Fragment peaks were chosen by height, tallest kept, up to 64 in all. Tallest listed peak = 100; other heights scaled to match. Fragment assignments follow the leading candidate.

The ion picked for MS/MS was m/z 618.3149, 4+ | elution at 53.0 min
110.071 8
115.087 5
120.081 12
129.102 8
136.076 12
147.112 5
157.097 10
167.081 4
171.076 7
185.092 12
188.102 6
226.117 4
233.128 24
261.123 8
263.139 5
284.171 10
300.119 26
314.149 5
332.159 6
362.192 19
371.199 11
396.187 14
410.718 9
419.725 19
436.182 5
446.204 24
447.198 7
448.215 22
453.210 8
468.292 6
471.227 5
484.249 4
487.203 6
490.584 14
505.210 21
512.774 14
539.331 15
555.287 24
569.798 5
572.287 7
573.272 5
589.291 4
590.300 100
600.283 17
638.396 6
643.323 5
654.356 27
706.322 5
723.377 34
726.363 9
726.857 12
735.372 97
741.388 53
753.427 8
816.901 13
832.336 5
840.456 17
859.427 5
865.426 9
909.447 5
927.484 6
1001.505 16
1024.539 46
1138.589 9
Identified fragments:
- 735.372: y14^2
- 741.388: b9
- 1024.539: y10
- 723.377: b9-18
- 654.356: b8
- 233.128: internal PY-28
- 446.204: internal PSFN
- 555.287: b7
- 362.192: b9-18^2
- 419.725: b10^2
- 840.456: y8
- 1001.505: b11
- 539.331: y5
- 512.774: y10^2
- 490.584: y14^3
- 816.901: y15^2
- 136.076: imm(Y)
- 120.081: imm(F)
- 726.857: y14-17^2
- 185.092: internal SP
- 371.199: b9^2
- 157.097: internal SP-28
- 284.171: y2
- 865.426: y16^2
- 410.718: b10-18^2
- 1138.589: y11
- 726.363: y14-18^2
- 261.123: internal PY
- 110.071: imm(H)
- 753.427: y7
- 129.102: y1-18
- 927.484: y9
- 638.396: y6
- 468.292: y4
- 332.159: internal PSF
- 643.323: y12^2
- 314.149: internal PSF-18
- 569.798: y11^2
- 147.112: y1
- 706.322: internal PYPSFN
- 226.117: b3-17
- 167.081: internal SP-18
- 484.249: b6
First choice: KGGPGSAVSPYPSFNPSSDVAALHK
ID confidence: very strong
Formula: C110H168N30O35 | Matched intensity: 70% | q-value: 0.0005 | From protein: Annexin A1 (Anxa1, P07150) | Protein positions: 29-53 | Organism: Rattus norvegicus | Precursor neutral mass: 2469.230 Da

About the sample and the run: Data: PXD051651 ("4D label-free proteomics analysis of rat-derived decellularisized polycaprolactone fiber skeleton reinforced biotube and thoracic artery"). The sample was sourced from Rattus norvegicus. The study profiles the proteins in two decellularized rat-derived scaffolds to judge their capacity to induce vascular regeneration as vascular grafts. It compares a decellularized polycaprolactone fiber skeleton reinforced biotube with decellularized thoracic artery using label-free proteomics. Sample conditions: material: decellularized polycaprolactone fiber reinforced biotube. Enzymatic digestion was performed using trypsin. Instrument and fragmentation method: Orbitrap Fusion, HCD.